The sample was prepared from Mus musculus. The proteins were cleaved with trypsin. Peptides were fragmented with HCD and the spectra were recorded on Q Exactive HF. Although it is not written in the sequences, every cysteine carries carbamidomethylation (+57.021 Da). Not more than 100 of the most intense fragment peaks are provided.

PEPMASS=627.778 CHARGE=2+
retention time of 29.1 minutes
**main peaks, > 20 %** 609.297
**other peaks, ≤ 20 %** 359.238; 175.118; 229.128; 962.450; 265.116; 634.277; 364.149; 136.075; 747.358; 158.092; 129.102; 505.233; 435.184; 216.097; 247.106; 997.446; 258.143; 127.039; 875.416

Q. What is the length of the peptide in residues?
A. Residues: 10.

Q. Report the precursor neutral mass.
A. 1253.541 Da, from (m/z − 1.00728) × 2.

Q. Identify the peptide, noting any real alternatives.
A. {"EYSQLENESR": 0.99}

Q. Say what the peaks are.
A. 175.118: y1; 962.450: y8; 265.116: a2; 634.277: y5; 136.075: imm Y; 747.358: y6; 158.092: y1-NH3; 505.233: y4; 875.416: y7